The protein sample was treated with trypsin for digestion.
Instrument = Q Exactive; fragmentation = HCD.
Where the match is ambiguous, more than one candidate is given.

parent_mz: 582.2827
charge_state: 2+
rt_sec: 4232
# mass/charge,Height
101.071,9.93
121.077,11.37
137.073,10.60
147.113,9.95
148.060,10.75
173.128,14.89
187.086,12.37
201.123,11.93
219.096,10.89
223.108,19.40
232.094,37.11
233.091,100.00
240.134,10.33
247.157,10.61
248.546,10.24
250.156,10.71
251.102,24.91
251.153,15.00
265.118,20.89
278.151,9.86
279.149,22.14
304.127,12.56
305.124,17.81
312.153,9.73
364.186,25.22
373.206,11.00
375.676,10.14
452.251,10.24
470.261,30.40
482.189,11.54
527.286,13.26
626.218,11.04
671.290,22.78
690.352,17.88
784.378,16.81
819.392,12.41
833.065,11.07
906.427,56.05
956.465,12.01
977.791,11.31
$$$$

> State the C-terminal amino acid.
K, that is, lysine.

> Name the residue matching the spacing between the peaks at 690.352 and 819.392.
Observed 129.040, residue mass 129.043, matched to glutamate (E).

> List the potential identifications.
GSISEYGPPEK (99%)

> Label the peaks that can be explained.
906.427 y8+ | 470.261 y4+ | 690.352 y6+ | 527.286 y5+ | 819.392 y7+ | 373.206 y3+ | 240.134 b3-H2O+ | 452.251 y4-H2O+ | 147.113 y1+